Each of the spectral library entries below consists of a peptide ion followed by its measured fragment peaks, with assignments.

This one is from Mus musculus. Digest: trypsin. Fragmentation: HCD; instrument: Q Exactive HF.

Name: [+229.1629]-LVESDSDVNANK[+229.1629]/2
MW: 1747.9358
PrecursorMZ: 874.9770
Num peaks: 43
134.993 1
158.093 1
173.150 4
175.157 2
176.160 3
186.153 3
188.160 5
203.066 2 internal-SD
230.170 100 cleaved tag
230.176 7
248.181 7
301.424 6
313.244 2
315.259 19 a1
330.270 1
342.270 2
343.254 31 b1
376.275 14 y1
414.328 5 a2
442.322 14 b2
473.292 3 y2-NH3
490.319 11 y2
543.371 3 a3
561.356 8 y3
571.366 13 b3
658.398 3 b4
675.400 7 y4
725.531 2
773.425 12 b5
774.467 9 y5
975.483 18 b7
976.537 4
977.527 3
1074.554 3 b8
1178.584 3 y9
1188.594 6 b9
1259.630 2 b10
1307.628 2 y10
1406.698 2 y11
1573.789 2
1590.811 2
1591.812 2
1593.820 3
Assignment confidence: 0.99

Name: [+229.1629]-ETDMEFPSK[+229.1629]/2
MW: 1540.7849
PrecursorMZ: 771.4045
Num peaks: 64
120.081 5 immonium F
134.993 2
136.076 9
158.093 3
158.136 2
173.150 8
175.119 10
175.157 5
176.160 7
185.092 2 internal-PS
186.153 7
188.160 10
210.025 3
215.139 2
230.170 100 cleaved tag
230.176 6
247.177 2
247.197 2
248.181 59
248.187 3
273.212 1
301.421 7
301.432 5
304.162 13
331.217 19 a1
343.254 6
359.212 22 b1
376.276 28 y1
377.238 2
402.235 3
403.231 3
406.241 5
430.112 2
432.265 5 a2
454.088 2
460.261 7 b2
463.307 6 y2
469.323 1
476.211 2
503.302 3
524.283 2
539.339 2
554.349 5
560.361 57 y3
575.287 56 b3
706.328 19 b4
707.428 15 y4
725.463 5
760.225 1
803.429 2
807.376 19 a5
835.370 43 b5
836.472 2 y5
903.533 2
904.074 2
904.533 2
924.695 2
954.442 8 a6
967.509 5 y6
982.439 11 b6
1312.630 2
1384.664 3
1387.671 6
1404.715 1
Assignment confidence: 0.99

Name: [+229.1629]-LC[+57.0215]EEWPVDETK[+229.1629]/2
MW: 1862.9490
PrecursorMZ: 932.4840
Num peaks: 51
158.093 3
159.092 3 immonium W
169.134 4
172.212 4
175.119 4
176.160 5
180.111 3
186.153 3
188.160 11
192.620 3
202.063 2
230.170 100 cleaved tag
230.177 13
245.938 3
248.181 13
251.868 3
290.081 3 internal-C[+57.0215]E
301.426 30
315.259 24 a1
317.493 3
323.909 6
343.254 18 b1
353.397 3
368.570 3
376.275 23 y1
419.123 4 internal-C[+57.0215]EE
428.320 3
431.667 3
477.324 21 y2
503.285 15 b2
529.945 3
596.574 3
604.332 13 a3
606.367 13 y3
632.327 16 b3
721.393 13 y4
724.369 4
733.376 35 a4
761.368 33 b4
768.724 3
850.784 3
917.514 23 y6
919.455 13 a5
926.576 3
947.448 20 b5
1017.101 3
1044.501 3 b6
1236.274 3
1258.597 4 b8
1445.149 3
1497.408 4
Assignment confidence: 0.99

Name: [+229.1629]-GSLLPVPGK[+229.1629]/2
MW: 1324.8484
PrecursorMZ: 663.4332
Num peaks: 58
120.081 4
121.072 2
124.039 10
136.534 2
144.754 2
149.518 3
153.867 2
163.362 2
169.134 5 internal-PV-CO
172.249 2
175.119 3
175.869 2
186.866 3
188.160 3
194.225 3
197.128 3 internal-PV
203.316 2
211.144 3 internal-LP
221.192 2
230.170 51 cleaved tag
230.177 8
236.929 2
248.181 41
248.344 2
259.197 2 a1
281.177 3
287.192 2 b1
301.337 2
301.422 20
301.433 6
323.909 9
343.254 3
346.228 8 a2
374.223 35 b2
376.276 13 y1
386.260 3
386.908 2
430.814 4
433.296 3 y2
459.312 23 a3
487.307 60 b3
530.350 100 y3
548.337 3
572.397 16 a4
600.392 44 b4
601.620 2
629.418 4 y4
695.221 2
697.445 9 b5
725.329 5
726.471 13 y5
733.650 2
796.514 4 b6
1072.912 3
1187.956 3
1208.974 3
1225.530 3
1284.562 2
Assignment confidence: 0.99

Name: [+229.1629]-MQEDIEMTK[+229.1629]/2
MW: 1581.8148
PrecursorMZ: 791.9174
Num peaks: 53
173.150 4
175.156 2
176.160 4
186.153 7
188.160 8
188.166 1
201.123 1
229.167 1
230.170 100 cleaved tag
230.177 9
243.134 1 internal-IE
258.109 3 internal-QE
301.419 2
301.430 6
313.243 1
333.215 17 a1
355.125 3 internal-QED-H2O
356.109 2
358.161 1 internal-EDI
361.210 24 b1
373.135 3 internal-QED
376.275 20 y1
378.237 3
441.198 3
461.274 7 a2
477.324 13 y2
489.269 13 b2
590.317 8 a3
608.365 16 y3
618.312 10 b3
635.338 1
636.324 2
661.356 5
719.397 1 y4-H2O
723.926 3
733.339 55 b4
737.407 10 y4
818.428 3 a5
846.424 11 b5
850.491 11 y5
947.470 4 a6
965.519 5 y6
975.466 18 b6
1078.508 1 a7
1094.560 4 y7
1106.507 5 b7
1205.597 1 y8-NH3
1222.614 3 y8
1353.656 3
1407.677 2
1424.696 6
1425.695 7
1427.704 5
Assignment confidence: 0.99

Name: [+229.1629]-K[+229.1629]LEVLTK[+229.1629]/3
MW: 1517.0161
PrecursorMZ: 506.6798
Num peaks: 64
120.081 12
136.076 3
155.126 3
173.150 4
175.119 8
176.160 3
186.066 3
186.153 3
188.160 3
222.157 9
229.168 3
230.170 100 cleaved tag
230.177 9
246.939 4
247.197 5
248.181 52
248.187 3
279.719 3
280.220 13
290.182 5
294.218 5 b1²⁺
301.419 6
301.429 32
322.208 3
334.199 3
336.762 5
350.760 3 b2²⁺
368.804 5
368.903 18
376.275 24 y1
401.283 15
406.238 3
415.280 23 b3²⁺
428.771 24
431.302 4
433.311 9
450.817 4
464.814 4 b4²⁺
477.323 30 y2
587.428 4 b1
590.408 26 y3
647.440 3
674.440 4
675.435 5
680.953 9
681.452 11
682.456 13
689.476 15 y4
725.440 9
725.473 4
818.518 3 y5
828.102 3
829.556 11 b3
863.683 3
886.587 3
928.620 5 b4
931.600 12 y6
1120.545 3
1134.746 3
1203.772 3
1205.766 3
1207.786 3
1209.786 12
1432.673 3
Assignment confidence: 0.99